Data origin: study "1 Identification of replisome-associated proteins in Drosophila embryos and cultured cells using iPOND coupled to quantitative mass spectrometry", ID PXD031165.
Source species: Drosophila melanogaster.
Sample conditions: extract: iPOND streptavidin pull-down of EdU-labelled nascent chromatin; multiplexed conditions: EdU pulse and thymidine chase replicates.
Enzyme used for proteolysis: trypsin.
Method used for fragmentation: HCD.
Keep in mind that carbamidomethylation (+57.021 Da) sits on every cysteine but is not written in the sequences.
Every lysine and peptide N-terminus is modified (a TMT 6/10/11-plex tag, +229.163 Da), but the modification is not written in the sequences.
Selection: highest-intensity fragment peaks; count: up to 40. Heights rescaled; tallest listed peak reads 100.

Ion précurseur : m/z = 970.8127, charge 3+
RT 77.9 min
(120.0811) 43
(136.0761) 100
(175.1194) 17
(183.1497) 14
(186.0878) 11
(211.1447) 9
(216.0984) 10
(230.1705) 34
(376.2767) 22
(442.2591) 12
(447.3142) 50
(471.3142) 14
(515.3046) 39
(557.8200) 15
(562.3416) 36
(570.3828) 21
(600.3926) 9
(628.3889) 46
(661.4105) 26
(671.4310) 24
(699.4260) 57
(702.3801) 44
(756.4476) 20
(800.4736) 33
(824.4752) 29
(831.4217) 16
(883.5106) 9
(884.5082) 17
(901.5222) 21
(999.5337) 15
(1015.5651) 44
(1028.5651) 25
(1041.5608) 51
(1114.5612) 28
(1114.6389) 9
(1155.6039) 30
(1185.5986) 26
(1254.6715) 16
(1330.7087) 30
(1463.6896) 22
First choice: GVEIAGQDDAYDFGSGAGFYVDAK, 99%
Modifications: only the fixed ones | Elemental formula: C125[13C]8H194N28[15N]2O43 | Mass error: +1.3 ppm | Matched intensity: 63% | Bond coverage: 15 of 23 | Precursor neutral mass: 2909.416 Da | Order taken from the database: G1-E3, Y11-D12, F13-A17, G18-F19
Marked peaks: 136.0761 imm(Y), 699.4260 b5, 447.3142 y2, 628.3889 b4, 120.0811 imm(F), 515.3046 b3, 562.3416 y3, 230.1705 tag ion, 824.4752 y5, 1114.5612 b9, 1185.5986 b10, 661.4105 y4, 1028.5651 y7, 671.4310 a5, 1463.6896 b12, 376.2767 y1, 756.4476 b6, 884.5082 b7, 999.5337 b8, 186.0878 GQ internal, 216.0984 SGA internal, 600.3926 a4